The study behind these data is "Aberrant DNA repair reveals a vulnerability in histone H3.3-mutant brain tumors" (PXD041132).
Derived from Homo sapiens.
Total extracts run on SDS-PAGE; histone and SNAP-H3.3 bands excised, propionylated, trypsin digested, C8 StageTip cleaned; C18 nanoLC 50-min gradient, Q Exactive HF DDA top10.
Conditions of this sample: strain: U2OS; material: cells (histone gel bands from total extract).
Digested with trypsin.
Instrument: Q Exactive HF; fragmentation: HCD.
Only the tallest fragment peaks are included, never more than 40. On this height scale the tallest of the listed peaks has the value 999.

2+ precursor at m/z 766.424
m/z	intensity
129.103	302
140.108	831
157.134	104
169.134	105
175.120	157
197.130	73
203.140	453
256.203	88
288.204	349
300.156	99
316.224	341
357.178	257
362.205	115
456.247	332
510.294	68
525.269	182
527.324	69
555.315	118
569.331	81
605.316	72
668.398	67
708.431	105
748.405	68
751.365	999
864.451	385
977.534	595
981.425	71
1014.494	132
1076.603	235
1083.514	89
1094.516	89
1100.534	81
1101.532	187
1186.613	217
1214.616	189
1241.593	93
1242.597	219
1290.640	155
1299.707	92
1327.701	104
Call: VGDK[Propionyl]VLLPEYGGTK
Estimated confidence: 0.40
Other candidates: none
Neutral mass: 1530.833 Da
Fragment ions: 129.103: a2, 357.178: int. GDK[Propionyl], 362.205: y4, 456.247: b4, 525.269: y5, 527.324: a5, 555.315: b5, 668.398: b6, 751.365: y7, 864.451: y8, 977.534: y9, 1076.603: y10